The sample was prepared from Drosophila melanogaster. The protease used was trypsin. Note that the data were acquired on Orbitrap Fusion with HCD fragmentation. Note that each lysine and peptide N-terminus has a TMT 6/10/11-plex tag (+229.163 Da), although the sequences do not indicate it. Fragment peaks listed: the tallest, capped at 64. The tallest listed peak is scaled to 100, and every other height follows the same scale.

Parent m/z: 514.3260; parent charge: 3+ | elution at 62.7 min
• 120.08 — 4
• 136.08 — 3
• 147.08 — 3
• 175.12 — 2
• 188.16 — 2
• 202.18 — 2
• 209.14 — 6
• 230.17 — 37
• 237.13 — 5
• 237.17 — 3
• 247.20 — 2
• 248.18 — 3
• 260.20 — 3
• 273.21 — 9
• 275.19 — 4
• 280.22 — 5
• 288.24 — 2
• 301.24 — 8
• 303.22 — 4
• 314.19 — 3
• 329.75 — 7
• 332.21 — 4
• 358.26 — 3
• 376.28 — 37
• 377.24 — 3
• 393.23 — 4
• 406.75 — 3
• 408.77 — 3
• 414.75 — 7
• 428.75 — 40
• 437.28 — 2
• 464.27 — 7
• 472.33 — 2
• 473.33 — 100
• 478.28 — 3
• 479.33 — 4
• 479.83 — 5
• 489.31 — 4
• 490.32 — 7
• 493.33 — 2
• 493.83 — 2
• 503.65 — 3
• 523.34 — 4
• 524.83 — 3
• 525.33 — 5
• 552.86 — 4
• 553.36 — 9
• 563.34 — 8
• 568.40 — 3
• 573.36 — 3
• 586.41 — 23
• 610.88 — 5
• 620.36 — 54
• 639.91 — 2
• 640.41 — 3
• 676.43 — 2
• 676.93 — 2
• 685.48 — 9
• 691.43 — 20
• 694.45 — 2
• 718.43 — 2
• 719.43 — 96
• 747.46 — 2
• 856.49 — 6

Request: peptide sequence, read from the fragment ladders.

The precursor ion (m/z 514.3260, charge 3+) has a neutral mass of 1539.956 Da.

y series (read from the C-terminus; start 19.018, water plus a proton):
y1 376.28: +357.26 = K(+229.16)
y2 473.33: +97.05 = P
y3 586.41: +113.08 = L/I
y4 685.48: +99.07 = V
Last y -> MH+ (whole peptide): 855.48 = a stretch of undetermined residues

b series | from N-terminus | start H+ (1.007):
b1 393.23: +392.22 = Y with the terminal +229.16
b2 464.27: +71.04 = A
b3 563.34: +99.07 = V
b4 620.36: +57.02 = G
b5 719.43: +99.07 = V
b6 856.49: +137.06 = H

YAVGVHVLPK, calculated mass 1539.954 Da, is the peptide that was matched. Telling L from I takes more than these masses.

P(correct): 99%
Interpreted peaks:
376.28: y1
473.33: y2
237.17: y2^2+
586.41: y3
685.48: y4
393.23: b1
464.27: b2
563.34: b3
620.36: b4
719.43: b5
856.49: b6
428.75: b6^2+
478.28: b7^2+
358.26: y1-18
568.40: y3-18
691.43: a5
209.14: VH-28 internal
237.13: VH internal
136.08: imm. Y
230.17: whole tag